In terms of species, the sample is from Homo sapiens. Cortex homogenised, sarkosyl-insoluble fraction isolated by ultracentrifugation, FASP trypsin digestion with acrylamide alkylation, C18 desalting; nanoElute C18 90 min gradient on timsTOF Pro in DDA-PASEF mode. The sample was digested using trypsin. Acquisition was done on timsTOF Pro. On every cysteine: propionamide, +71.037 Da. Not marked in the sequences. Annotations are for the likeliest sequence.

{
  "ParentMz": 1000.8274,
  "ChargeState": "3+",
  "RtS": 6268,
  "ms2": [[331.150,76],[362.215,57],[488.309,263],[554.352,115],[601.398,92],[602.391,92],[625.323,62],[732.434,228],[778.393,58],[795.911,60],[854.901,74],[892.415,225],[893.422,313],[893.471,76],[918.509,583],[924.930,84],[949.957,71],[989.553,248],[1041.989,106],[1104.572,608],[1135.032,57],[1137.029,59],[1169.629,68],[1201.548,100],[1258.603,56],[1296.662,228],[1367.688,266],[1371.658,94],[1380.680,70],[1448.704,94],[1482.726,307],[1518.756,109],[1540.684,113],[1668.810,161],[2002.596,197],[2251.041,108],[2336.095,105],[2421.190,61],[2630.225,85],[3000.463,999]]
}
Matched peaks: 488.309 y4, 601.398 y5 +L, 732.434 y6 +M, 918.509 y7 +W, 989.553 y8 +A, 1104.572 y9 +D, 1518.756 y13, 893.471 b8, 1296.662 b11 +QFQ, 1367.688 b12 +A, 1482.726 b13 +D, 1668.810 b15 +AD, 892.415 b16 2+ +D, 1041.989 b19 2+ +IDA, 1135.032 b20 2+ +W, 625.323 b6-H2O, 2251.041 b20-H2O, 3000.463 prec
Interpretation: LEEASLLHQFQADADDIDAWMLDILK, 90%
Mods: none
Elemental formula: C134H206N32O44S
Mass error: +0.6 ppm
Share of listed intensity explained: 69%
Bonds covered: 12 of 25
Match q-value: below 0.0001
Protein: Spectrin beta chain, non-erythrocytic 1 (SPTBN1, Q01082)
Organism: Homo sapiens
Measured neutral mass: 2999.460 Da